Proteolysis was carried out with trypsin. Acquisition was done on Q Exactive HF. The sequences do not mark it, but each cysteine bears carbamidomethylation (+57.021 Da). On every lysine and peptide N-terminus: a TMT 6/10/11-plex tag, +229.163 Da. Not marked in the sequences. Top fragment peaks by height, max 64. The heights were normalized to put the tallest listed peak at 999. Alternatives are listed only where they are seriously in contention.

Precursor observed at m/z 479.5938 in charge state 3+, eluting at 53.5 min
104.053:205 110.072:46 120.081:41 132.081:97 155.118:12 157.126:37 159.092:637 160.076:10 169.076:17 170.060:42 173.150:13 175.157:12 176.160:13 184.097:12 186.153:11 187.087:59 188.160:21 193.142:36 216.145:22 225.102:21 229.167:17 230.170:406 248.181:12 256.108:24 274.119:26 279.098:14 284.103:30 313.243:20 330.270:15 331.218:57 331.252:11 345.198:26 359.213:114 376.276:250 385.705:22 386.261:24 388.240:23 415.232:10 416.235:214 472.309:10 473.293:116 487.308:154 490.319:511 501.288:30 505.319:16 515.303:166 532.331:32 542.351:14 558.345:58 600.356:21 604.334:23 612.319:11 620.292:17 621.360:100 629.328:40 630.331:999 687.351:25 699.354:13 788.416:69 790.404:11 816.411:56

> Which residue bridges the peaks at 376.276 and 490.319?
Here the gap is 114.043, a match for asparagine (N) with its residue mass of 114.043.

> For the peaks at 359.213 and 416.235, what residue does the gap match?
The observed gap, 57.022, agrees with the residue mass of glycine (G), 57.021.

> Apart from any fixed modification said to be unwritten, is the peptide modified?
No, nothing to report.

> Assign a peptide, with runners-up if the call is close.
- EGVDWMNK (almost certain)

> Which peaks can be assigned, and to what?
imm(M) = 104.053 | imm(W) = 159.092 | intact tag = 230.170 | a1 = 331.218 | b1 = 359.213 | y1 = 376.276 | a2 = 388.240 | b2 = 416.235 | y2-H2O = 472.309 | y2-NH3 = 473.293 | a3 = 487.308 | y2 = 490.319 | b3 = 515.303 | y3-NH3 = 604.334 | b4-H2O = 612.319 | y3 = 621.360 | b4 = 630.331 | a5 = 788.416 | b5 = 816.411

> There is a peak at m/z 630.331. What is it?
m/z 630.331 represents b4, namely the first 4 residues (EGVD), charge 1+.